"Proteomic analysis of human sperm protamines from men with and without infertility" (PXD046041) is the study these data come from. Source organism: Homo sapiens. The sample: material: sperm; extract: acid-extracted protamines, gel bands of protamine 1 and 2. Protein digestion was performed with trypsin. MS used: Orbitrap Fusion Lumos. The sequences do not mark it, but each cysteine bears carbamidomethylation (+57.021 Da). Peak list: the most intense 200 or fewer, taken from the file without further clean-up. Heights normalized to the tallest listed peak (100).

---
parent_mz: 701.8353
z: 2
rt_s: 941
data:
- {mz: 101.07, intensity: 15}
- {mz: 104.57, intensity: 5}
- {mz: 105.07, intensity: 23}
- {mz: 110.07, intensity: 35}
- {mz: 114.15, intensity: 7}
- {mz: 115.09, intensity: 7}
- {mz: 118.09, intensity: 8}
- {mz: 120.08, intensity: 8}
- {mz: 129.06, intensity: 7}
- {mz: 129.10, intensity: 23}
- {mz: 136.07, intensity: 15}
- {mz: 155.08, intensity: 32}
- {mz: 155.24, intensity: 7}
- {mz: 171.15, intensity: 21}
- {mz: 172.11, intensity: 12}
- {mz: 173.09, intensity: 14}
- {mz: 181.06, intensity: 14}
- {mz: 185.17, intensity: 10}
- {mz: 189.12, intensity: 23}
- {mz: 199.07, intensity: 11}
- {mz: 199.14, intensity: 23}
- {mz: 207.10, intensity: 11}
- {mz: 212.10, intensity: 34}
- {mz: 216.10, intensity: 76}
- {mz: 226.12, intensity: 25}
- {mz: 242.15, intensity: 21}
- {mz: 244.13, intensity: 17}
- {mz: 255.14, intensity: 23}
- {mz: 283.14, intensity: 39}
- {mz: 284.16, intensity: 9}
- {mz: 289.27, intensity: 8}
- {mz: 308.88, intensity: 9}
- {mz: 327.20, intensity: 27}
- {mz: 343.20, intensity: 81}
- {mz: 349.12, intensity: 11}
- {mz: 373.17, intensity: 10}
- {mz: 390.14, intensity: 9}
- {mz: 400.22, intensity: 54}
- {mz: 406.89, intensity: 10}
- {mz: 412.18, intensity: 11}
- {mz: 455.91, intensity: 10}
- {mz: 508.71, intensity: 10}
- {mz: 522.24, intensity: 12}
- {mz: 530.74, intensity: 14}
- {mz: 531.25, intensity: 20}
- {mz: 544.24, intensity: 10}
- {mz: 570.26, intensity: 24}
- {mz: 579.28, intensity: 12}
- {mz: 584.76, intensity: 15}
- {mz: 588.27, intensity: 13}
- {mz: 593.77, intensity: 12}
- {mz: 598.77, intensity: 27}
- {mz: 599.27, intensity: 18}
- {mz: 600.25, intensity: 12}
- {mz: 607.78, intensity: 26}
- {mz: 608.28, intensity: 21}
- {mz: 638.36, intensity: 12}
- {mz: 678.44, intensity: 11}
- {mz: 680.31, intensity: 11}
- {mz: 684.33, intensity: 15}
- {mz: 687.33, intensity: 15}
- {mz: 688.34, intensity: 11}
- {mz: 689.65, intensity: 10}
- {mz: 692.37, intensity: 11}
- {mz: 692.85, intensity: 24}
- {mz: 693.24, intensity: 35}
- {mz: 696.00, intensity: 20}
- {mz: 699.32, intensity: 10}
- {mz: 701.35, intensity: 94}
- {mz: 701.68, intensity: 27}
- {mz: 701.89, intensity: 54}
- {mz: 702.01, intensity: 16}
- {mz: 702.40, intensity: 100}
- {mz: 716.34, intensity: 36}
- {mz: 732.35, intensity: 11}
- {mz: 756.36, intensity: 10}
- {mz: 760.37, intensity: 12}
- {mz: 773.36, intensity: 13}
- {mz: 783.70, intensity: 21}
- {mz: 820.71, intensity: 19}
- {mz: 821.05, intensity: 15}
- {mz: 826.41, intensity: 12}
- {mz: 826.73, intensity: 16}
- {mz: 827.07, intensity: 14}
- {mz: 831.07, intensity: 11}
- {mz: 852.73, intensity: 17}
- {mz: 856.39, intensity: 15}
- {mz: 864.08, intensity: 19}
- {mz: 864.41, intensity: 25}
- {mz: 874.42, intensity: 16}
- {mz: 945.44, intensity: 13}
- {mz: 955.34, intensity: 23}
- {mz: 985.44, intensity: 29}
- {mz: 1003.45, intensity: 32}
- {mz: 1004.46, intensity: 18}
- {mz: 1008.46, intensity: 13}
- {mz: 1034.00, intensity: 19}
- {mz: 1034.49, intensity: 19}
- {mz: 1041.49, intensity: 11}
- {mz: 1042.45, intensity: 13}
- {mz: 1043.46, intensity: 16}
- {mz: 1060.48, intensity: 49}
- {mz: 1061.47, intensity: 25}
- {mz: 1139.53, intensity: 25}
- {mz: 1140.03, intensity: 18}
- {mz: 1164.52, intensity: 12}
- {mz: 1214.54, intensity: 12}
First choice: VVQGM(+15.99)GQGTEGPGAV
Probability correct: 0.99
Elemental formula: C57H95N17O22S; Monoisotopic mass: 1401.6558 Da; Cleavages seen: 11 of 14; From protein: IQ domain-containing protein N (IQCN, Q9H0B3); Position in protein: 1080-1094; Species: Homo sapiens; Precursor neutral mass: 1401.656 Da; Order not shown by the fragments: G4-M5, P12-G13
Peak annotations:
- 101.07: Imm-Q
- 118.09: y1
- 171.15: a2
- 189.12: y2
- 199.14: b2
- 212.10: internal GPG
- 226.12: internal PGA
- 283.14: internal GPGA
- 327.20: b3
- 343.20: y4
- 390.14: internal QGM(+15.99)G
- 400.22: y5
- 531.25: b5
- 588.27: b6
- 687.33: y8
- 688.34: y8 isotope
- 699.32: b7-17
- 716.34: b7
- 773.36: b8
- 856.39: b9-18
- 874.42: b9
- 985.44: b10-18
- 1003.45: b10
- 1004.46: b10 isotope
- 1042.45: b11-18
- 1043.46: b11-17
- 1060.48: b11
- 1139.53: b12-18
- 1214.54: b13